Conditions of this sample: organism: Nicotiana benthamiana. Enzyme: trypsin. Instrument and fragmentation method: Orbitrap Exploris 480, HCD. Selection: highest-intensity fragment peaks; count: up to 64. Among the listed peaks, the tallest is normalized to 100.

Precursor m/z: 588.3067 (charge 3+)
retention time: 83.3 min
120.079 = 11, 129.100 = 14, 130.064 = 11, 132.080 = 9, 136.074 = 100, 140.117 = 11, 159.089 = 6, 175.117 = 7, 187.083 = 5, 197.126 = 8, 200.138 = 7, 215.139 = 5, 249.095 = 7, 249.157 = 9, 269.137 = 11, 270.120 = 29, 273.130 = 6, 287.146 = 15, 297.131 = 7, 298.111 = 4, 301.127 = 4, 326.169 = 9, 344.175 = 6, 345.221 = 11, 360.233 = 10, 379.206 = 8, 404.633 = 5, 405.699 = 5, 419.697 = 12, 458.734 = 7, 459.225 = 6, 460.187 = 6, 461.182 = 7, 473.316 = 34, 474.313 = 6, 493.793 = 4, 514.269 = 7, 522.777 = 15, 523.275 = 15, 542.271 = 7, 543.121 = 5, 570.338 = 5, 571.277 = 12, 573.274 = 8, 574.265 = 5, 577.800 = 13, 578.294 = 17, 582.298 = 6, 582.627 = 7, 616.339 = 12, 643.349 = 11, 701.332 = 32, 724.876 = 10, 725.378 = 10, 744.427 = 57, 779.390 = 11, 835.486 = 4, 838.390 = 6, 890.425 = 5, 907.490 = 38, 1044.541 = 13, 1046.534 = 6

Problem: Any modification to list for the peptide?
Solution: None.

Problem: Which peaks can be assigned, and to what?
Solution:
136.074	immonium Y
744.427	y7
907.490	y8
473.316	y4
701.332	b5-H2O
578.294	y10-NH3 2+
287.146	a2
523.275	y9 2+ isotope
522.777	y9 2+
129.100	y1-H2O
577.800	y10-H2O 2+
1044.541	y9
419.697	b6-H2O 2+
643.349	y11 2+
725.378	y12 2+ isotope
724.876	y12 2+
360.233	y3
379.206	internal LQH
573.274	b4-H2O
461.182	b3-NH3
297.131	b2-H2O
514.269	y9-NH3 2+
582.627	prec-NH3 3+
159.089	immonium W
460.187	b3-H2O
273.130	internal HY-CO
582.298	prec-H2O 3+
838.390	b6-H2O
574.265	b4-NH3
570.338	y5-H2O
298.111	b2-NH3
301.127	internal HY

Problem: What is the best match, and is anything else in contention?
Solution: QWYLQHYGVDIGRK
Conf.: confident

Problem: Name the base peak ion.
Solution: m/z 136.074 is due to immonium Y, that is, the immonium ion of tyrosine.

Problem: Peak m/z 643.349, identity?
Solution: Peak m/z 643.349 -> y11 2+: the last 11 residues (LQHYGVDIGRK), charge 2+.